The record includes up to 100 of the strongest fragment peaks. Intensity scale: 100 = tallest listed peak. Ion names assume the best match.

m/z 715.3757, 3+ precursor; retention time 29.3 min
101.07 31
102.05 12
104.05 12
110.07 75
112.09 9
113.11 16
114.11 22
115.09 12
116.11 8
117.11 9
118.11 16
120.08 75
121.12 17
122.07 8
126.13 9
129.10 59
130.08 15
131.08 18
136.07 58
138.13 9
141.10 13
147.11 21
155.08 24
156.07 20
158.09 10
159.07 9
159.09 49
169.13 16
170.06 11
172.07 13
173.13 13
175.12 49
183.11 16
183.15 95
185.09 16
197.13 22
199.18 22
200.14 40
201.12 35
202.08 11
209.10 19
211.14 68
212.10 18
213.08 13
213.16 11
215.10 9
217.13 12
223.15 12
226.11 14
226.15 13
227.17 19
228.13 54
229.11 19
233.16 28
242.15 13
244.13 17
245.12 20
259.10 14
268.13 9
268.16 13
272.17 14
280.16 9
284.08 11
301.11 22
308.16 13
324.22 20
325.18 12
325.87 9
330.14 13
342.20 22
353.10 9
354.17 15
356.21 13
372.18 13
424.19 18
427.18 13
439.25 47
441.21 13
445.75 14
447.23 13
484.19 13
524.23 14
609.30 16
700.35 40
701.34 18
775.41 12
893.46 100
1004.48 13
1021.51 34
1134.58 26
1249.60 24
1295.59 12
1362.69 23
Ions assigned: 175.12 y1, 441.21 y3, 893.46 y7, 447.23 y7^2, 1021.51 y8, 1134.58 y9, 1249.60 y10, 1362.69 y11, 159.07 b2, 330.14 b4, 158.09 y1-NH3, 424.19 y3-NH3, 1004.48 y8-NH3, 131.08 a2, 245.12 a3, 259.10 SNG internal, 301.11 NGE internal, 324.22 IPI internal, 342.20 ILD internal, 354.17 QPQ internal, 439.25 PILD internal, 101.07 imm. Q, 102.05 imm. E, 110.07 imm. H, 112.09 imm. R-NH3
Top hit: ASNGEIPILDIQPQNIHER
Confidence: 0.99
Monoisotopic mass: 2143.1022 Da
Error: +1.4 ppm
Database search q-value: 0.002
Organism: Clonorchis sinensis
Measured neutral mass: 2143.105 Da
Order taken from the database: A1-S2, N3-G4, E5-I8, P13-I16, H17-E18

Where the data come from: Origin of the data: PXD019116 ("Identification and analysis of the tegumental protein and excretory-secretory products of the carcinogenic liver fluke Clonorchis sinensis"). The study covers Rattus norvegicus and Clonorchis sinensis. The sample: time: adult stage. Digestion protease: trypsin. Source instrument: LTQ Orbitrap Elite.